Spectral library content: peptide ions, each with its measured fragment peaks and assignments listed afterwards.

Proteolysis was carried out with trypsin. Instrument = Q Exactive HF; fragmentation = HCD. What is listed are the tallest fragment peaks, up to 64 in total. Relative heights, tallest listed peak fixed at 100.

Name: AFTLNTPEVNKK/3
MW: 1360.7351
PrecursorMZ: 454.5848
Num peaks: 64
120.081 100 immonium F
120.091 3
129.102 9 y1-H2O
130.087 3 y1-NH3
147.112 7 y1
169.133 2
171.075 2
185.164 2
187.144 57 internal TL-CO
188.102 6 internal NT-CO
188.974 2
191.118 72 a2
197.129 2 internal TL-H2O
201.123 4
209.765 2
209.798 11
209.819 5
215.139 16 internal TL
216.098 10 internal NT
219.113 15 b2
221.128 4 internal FT-CO
226.117 2
227.102 3 internal PE
228.133 7 internal LN
231.113 2 internal FT-H2O
243.144 6 internal NK
249.122 3 internal FT
275.207 3 y2
302.076 7
320.158 5 b3
326.174 2
329.182 9 internal TLN
344.195 2
348.706 2 y6-H2O++
357.711 15 y6++
387.238 2
389.249 8 y3
430.228 3 internal TLNT
440.216 2 internal PEVN
456.251 6 y8-H2O++
456.741 2 y8-NH3++
465.257 4 y8++
488.319 11 y4
512.788 2 y9-H2O++
521.797 8 y9++
529.271 3 b5-H2O
563.317 2 y10-H2O++
563.811 3 y10-NH3++
568.306 8 internal PEVNK
572.323 11 y10++
572.817 3
577.313 2
585.307 2
617.356 9 y5
630.322 2 b6-H2O
637.345 2 y11-NH3++
714.414 51 y6
815.460 10 y7
911.496 7 y8-H2O
912.478 7 y8-NH3
929.506 24 y8
1042.575 3 y9
1084.186 2
1139.680 2
How sure: firm

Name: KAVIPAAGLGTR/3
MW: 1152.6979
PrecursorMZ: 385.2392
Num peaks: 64
115.087 2
120.081 4
129.066 4 internal AG
129.102 5
141.102 4 b3-H2O++
143.118 21 internal AV-CO
147.076 2
158.093 7 y1-NH3
159.076 3 internal GT
169.097 5 internal PA
171.113 7 internal AV
175.119 17 y1
183.149 2
192.652 2
197.165 4
200.140 3 b2
209.667 3
218.150 3
223.639 6 y4++
240.134 5 internal PAA
254.124 6
255.176 17 b5++
259.141 3 y2-NH3
276.166 5 y2
281.198 3 b3-H2O
282.182 3 b3-NH3
290.694 2 b6++
297.156 4 internal PAAG
298.151 4
299.207 7 b3
313.224 4
315.176 4 y3-H2O
316.161 10 y3-NH3
323.209 2
326.213 4 b7++
333.188 100 y3
367.271 2
368.229 5
371.714 5 y8++
394.281 3 b4-H2O
395.263 3 b4-NH3
412.291 99 b4
429.245 2 y4-NH3
438.308 3
446.272 23 y4
452.288 2
467.298 9
480.246 2
481.249 3
485.286 2 y5-H2O
486.265 4 y5-NH3
503.294 92 y5
509.347 3 b5
538.334 3
552.388 7 a6
574.331 58 y6
580.381 59 b6
594.333 4
595.354 6
645.367 17 y7
651.421 4 b7
680.443 2 a8
708.441 20 b8
742.413 3 y8
How sure: firm

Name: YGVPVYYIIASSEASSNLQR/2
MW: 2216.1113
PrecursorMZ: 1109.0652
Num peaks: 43
136.075 7 immonium Y
160.919 6
169.132 10 internal VP-CO
175.119 8 y1
197.128 29 internal VP
221.092 14 b2
302.087 73
320.159 9 b3
360.190 52 internal PVY
394.597 7
417.211 26 b4
440.219 8 internal YYI
468.267 7
495.258 7
495.810 6
516.277 11 b5
523.255 58 internal PVYY
524.266 9
580.280 10
607.075 7
636.345 53
679.342 12 b6
704.367 34 y6
744.334 10
749.417 14 internal PVYYII
753.080 7
755.335 11
775.404 29 y7
842.409 8 b7
843.388 7
856.419 10
904.438 11 y8
955.487 9 b8
991.478 45 y9
1078.510 74 y10
1149.318 8
1149.556 100 y11
1262.630 95 y12
1375.719 58 y13
1538.787 52 y14
1539.764 25
1701.849 36 y15
1898.921 10
How sure: firm

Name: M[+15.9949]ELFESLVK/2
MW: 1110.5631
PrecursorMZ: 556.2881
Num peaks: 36
102.942 8
119.120 7
120.081 42 immonium F
122.311 7
129.102 8 y1-H2O
130.086 18 y1-NH3
136.076 84
147.112 47 y1
185.092 10
192.101 34
213.087 9 b2-CH4SO
233.164 33
237.123 56
242.856 7
246.181 17 y2
249.090 43 a2
259.074 13 b2-H2O
260.194 9
265.117 16
277.085 49 b2
302.076 42
326.168 9 b3-CH4SO
364.151 13 internal FES
390.169 38 b3
446.296 44 y4
524.290 48 parent-CH4SO++
575.339 16 y5
623.338 13
722.408 100 y6
770.411 70
802.403 12
835.492 64 y7
853.544 10
871.455 34
964.524 12 y8
974.496 15
How sure: firm